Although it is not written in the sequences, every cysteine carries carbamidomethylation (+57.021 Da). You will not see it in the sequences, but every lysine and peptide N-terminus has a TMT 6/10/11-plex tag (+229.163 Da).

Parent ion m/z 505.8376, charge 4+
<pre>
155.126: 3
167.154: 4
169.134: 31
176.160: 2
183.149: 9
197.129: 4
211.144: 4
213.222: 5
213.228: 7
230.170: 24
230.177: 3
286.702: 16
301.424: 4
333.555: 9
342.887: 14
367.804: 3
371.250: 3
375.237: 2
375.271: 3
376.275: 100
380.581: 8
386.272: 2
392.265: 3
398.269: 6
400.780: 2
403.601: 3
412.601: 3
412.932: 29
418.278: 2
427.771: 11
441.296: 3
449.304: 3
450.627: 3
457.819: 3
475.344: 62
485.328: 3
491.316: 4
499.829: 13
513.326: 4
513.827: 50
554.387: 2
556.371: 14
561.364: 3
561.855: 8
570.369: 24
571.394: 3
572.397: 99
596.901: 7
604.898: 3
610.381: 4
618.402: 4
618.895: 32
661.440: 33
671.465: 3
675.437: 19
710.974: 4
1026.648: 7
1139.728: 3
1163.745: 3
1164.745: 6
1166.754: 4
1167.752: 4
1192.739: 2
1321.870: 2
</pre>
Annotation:
  169.13 int(VP-CO)
  183.15 int(LP-CO)
  197.13 int(VP)
  211.14 int(LP)
  230.17 whole tag
  286.70 y3++
  342.89 b5+++
  376.28 y1+
  380.58 b6+++
  386.27 b1+
  392.27 b3-NH3++
  400.78 b3++
  412.93 b7+++
  449.30 b4++
  450.63 b8+++
  475.34 y2+
  513.83 b5++
  554.39 y3-H2O+
  561.36 b6-H2O++
  561.86 b6-NH3++
  570.37 b6++
  572.40 y3+
  610.38 b7-NH3++
  618.90 b7++
  671.47 y4+
  675.44 b8++
  1026.65 b5+
  1139.73 b6+
Peptide call: RKGPELPLVPVK (very high)
Mods: only the fixed ones
Theoretical neutral mass: 2019.3177 Da
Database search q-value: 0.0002
Protein: U5 small nuclear ribonucleoprotein 40 kDa protein (Snrnp40, Q6PE01)
Species: Mus musculus
Order taken from the database: K2-G3

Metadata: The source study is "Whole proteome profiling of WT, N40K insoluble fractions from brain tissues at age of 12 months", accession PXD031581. Organism: Mus musculus. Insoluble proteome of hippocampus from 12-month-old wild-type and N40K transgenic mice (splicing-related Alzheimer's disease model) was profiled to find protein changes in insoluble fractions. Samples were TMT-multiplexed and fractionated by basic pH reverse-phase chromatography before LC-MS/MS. Enzymatic digestion was performed using trypsin. Note that the data were acquired on Q Exactive HF with HCD fragmentation.